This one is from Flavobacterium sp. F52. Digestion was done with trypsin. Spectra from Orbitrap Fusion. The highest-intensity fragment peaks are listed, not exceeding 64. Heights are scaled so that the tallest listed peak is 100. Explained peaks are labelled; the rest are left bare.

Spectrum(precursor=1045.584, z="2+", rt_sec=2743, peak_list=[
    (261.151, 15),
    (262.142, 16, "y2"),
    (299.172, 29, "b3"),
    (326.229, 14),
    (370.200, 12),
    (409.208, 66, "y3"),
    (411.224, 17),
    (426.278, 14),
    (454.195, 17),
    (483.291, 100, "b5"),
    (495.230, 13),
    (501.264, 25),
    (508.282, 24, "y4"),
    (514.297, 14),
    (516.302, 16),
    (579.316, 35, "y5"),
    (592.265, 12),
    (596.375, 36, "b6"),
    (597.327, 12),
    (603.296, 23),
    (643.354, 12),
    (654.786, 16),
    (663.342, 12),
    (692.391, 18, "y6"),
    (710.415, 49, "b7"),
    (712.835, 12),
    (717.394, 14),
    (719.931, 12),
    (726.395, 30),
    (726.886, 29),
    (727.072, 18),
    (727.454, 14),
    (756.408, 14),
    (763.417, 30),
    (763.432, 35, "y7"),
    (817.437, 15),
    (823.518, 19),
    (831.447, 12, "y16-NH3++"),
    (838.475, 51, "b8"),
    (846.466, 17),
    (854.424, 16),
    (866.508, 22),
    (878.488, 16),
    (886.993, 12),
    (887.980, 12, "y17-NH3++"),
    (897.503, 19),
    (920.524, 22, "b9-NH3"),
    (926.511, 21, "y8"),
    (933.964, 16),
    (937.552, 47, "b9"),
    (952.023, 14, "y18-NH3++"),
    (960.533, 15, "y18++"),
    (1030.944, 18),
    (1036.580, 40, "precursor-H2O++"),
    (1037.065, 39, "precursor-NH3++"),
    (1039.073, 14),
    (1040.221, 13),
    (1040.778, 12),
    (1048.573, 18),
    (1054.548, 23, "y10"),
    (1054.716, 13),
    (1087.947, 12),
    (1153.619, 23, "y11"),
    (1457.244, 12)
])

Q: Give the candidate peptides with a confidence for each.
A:
- AVQIALNQVVGAYAIAVFDK - 0.99

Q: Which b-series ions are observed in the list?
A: b3, b5, b6, b7, b8 and b9.

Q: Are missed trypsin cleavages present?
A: Missed cleavages: none.

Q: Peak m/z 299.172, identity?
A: The annotation at m/z 299.172 is b3, which stands for the first 3 residues (AVQ), charge 1+.

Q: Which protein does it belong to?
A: Glutamine--fructose-6-phosphate aminotransferase [isomerizing] (glmS, A0A444VX27, Flavobacterium anhuiense), residues 149 to 168.